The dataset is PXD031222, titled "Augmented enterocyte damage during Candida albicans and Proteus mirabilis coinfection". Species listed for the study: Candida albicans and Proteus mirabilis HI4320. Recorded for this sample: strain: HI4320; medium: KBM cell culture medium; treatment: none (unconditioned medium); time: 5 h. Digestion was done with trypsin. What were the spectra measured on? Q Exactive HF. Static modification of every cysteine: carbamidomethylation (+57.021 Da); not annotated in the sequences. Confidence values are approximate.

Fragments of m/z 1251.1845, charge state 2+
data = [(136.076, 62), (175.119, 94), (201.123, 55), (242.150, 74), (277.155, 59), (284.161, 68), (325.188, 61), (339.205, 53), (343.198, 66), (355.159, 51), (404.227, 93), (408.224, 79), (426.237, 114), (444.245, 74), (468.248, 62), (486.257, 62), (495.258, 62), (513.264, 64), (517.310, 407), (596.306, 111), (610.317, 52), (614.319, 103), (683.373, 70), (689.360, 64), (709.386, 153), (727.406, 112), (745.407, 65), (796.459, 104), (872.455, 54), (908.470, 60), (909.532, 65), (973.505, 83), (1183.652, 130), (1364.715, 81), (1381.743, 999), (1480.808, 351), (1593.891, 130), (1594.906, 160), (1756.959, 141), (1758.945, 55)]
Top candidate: AAVTTSTLYIVPTPIGNLGDITQR
Match confidence: high
Other possibilities: none close
Modified residues: none
Calculated monoisotopic mass: 2500.3537 Da
Precursor error: +0.3 ppm
Cleavages seen: 13 of 23
From protein: Ribosomal RNA small subunit methyltransferase I (rsmI, B4EXP3)
Protein's organism: Proteus mirabilis
Observed mass: 2500.354 Da
Labelled peaks: 175.119 = y1 | 404.227 = y3 | 517.310 = y4 | 689.360 = y6 | 973.505 = y9 | 1183.652 = y11 | 1381.743 = y13 | 1480.808 = y14 | 1593.891 = y15 | 1756.959 = y16 | 242.150 = b3 | 343.198 = b4 | 444.245 = b5 | 745.407 = b8 | 908.470 = b9 | 1364.715 = y13-NH3 | 325.188 = b4-H2O | 426.237 = b5-H2O | 513.264 = b6-H2O | 614.319 = b7-H2O | 727.406 = b8-H2O | 201.123 = VT internal | 277.155 = LY internal | 136.076 = imm Y | 1594.906 = y15 iso1